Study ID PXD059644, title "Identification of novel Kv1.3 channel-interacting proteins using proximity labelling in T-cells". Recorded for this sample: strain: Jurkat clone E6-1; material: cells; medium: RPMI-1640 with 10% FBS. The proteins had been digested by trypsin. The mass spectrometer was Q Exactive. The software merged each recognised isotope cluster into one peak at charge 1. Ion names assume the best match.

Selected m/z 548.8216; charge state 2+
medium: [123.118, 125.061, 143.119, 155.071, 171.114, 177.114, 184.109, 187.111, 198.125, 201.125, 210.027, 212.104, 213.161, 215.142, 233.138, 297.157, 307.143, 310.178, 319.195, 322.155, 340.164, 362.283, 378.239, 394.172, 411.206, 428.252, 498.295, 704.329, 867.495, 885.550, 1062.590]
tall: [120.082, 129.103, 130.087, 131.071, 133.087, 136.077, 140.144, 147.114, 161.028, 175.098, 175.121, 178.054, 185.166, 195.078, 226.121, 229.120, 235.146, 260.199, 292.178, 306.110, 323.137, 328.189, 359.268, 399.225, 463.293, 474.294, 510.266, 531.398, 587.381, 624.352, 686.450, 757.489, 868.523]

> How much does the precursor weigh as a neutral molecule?
1095.629 Da, obtained as 2 × (m/z − 1.00728).

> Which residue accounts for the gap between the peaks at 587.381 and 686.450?
Here the gap is 99.069, a match for valine (V) with its residue mass of 99.068.

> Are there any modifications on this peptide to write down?
None to report.

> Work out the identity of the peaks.
147.114 [y1] | 260.199 [y2] | 359.268 [y3] | 474.294 [y4] | 587.381 [y5] | 686.450 [y6] | 757.489 [y7] | 885.550 [y8] | 212.104 [b2] | 340.164 [b3] | 411.206 [b4] | 510.266 [b5] | 129.103 [y1-H2O] | 130.087 [y1-NH3] | 868.523 [y8-NH3] | 195.078 [b2-NH3] | 322.155 [b3-H2O] | 323.137 [b3-NH3] | 394.172 [b4-NH3] | 184.109 [a2] | 297.157 [internal PQA] | 328.189 [internal VLD] | 399.225 [internal AVLD]

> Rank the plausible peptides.
NPQAVLDVLK
Match confidence: 0.99

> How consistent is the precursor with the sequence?
Since the calculated m/z is 548.8217, the error works out to -0.1 ppm.

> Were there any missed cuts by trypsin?
No.